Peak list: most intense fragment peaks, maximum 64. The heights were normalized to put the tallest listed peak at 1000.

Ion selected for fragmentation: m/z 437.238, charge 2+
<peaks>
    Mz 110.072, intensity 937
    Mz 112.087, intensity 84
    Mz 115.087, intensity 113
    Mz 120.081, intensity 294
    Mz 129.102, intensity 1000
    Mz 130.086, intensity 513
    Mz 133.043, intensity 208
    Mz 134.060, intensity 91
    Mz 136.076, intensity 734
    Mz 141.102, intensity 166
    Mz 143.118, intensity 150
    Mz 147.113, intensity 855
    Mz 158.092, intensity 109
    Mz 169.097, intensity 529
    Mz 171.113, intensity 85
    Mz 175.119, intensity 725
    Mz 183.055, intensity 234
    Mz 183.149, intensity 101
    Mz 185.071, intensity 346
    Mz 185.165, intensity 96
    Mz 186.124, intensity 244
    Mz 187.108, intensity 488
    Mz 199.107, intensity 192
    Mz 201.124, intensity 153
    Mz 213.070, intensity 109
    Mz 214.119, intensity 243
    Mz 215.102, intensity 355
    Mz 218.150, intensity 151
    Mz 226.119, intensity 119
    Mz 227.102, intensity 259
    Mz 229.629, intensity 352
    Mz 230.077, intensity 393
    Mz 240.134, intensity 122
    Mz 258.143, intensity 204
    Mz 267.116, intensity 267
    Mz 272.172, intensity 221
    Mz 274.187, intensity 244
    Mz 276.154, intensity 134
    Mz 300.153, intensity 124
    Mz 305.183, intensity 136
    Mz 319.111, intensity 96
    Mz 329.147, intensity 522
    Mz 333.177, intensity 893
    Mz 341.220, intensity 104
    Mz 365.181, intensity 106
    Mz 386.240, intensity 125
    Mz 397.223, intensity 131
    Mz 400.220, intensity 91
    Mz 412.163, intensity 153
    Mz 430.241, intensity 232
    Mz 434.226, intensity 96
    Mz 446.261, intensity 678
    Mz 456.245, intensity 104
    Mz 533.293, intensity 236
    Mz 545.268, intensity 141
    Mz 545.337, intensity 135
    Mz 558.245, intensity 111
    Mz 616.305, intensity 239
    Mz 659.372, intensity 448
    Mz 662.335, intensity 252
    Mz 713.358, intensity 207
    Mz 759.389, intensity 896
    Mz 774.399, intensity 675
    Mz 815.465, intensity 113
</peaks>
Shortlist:
- VDNVIGEK, 0.99
Modified residues: none
Formula: C37H64N10O14
Calculated monoisotopic mass: 872.4603 Da
Cleavages seen: 7 of 7
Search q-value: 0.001
Taxon: Spodoptera frugiperda
Observed mass: 872.461 Da
Matched peaks:
<peaks>
    Mz 110.072, intensity 937, id ?
    Mz 112.087, intensity 84, id ?
    Mz 115.087, intensity 113, id ?
    Mz 120.081, intensity 294, id ?
    Mz 129.102, intensity 1000, id y1-H2O
    Mz 130.086, intensity 513, id y1-NH3
    Mz 133.043, intensity 208, id ?
    Mz 134.060, intensity 91, id ?
    Mz 136.076, intensity 734, id ?
    Mz 141.102, intensity 166, id ?
    Mz 143.118, intensity 150, id ?
    Mz 147.113, intensity 855, id y1
    Mz 158.092, intensity 109, id ?
    Mz 169.097, intensity 529, id ?
    Mz 171.113, intensity 85, id ?
    Mz 175.119, intensity 725, id ?
    Mz 183.055, intensity 234, id ?
    Mz 183.149, intensity 101, id ?
    Mz 185.071, intensity 346, id ?
    Mz 185.165, intensity 96, id ?
    Mz 186.124, intensity 244, id ?
    Mz 187.108, intensity 488, id a2
    Mz 199.107, intensity 192, id ?
    Mz 201.124, intensity 153, id ?
    Mz 213.070, intensity 109, id ?
    Mz 214.119, intensity 243, id ?
    Mz 215.102, intensity 355, id b2
    Mz 218.150, intensity 151, id ?
    Mz 226.119, intensity 119, id ?
    Mz 227.102, intensity 259, id ?
    Mz 229.629, intensity 352, id ?
    Mz 230.077, intensity 393, id ?
    Mz 240.134, intensity 122, id ?
    Mz 258.143, intensity 204, id y2-H2O
    Mz 267.116, intensity 267, id ?
    Mz 272.172, intensity 221, id ?
    Mz 274.187, intensity 244, id ?
    Mz 276.154, intensity 134, id y2
    Mz 300.153, intensity 124, id internal-IGE
    Mz 305.183, intensity 136, id ?
    Mz 319.111, intensity 96, id ?
    Mz 329.147, intensity 522, id b3
    Mz 333.177, intensity 893, id y3
    Mz 341.220, intensity 104, id ?
    Mz 365.181, intensity 106, id ?
    Mz 386.240, intensity 125, id ?
    Mz 397.223, intensity 131, id ?
    Mz 400.220, intensity 91, id ?
    Mz 412.163, intensity 153, id ?
    Mz 430.241, intensity 232, id ?
    Mz 434.226, intensity 96, id ?
    Mz 446.261, intensity 678, id y4
    Mz 456.245, intensity 104, id ?
    Mz 533.293, intensity 236, id ?
    Mz 545.268, intensity 141, id ?
    Mz 545.337, intensity 135, id ?
    Mz 558.245, intensity 111, id ?
    Mz 616.305, intensity 239, id ?
    Mz 659.372, intensity 448, id y6
    Mz 662.335, intensity 252, id ?
    Mz 713.358, intensity 207, id ?
    Mz 759.389, intensity 896, id ?
    Mz 774.399, intensity 675, id y7
    Mz 815.465, intensity 113, id ?
</peaks>

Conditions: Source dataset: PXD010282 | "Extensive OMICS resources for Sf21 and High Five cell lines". Species listed for the study: Spodoptera frugiperda and Trichoplusia ni. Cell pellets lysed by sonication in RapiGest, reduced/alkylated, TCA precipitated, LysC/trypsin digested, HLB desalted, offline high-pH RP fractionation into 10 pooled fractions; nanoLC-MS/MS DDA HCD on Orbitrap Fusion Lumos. Sample details: strain: Sf21; material: cells; extract: tryptic peptides, high pH reversed-phase prefractionated; method: MaxQuant Andromeda peak list, HCD FTMS. Protease used: trypsin. Charge deconvolution was applied to those fragments whose charge was readable.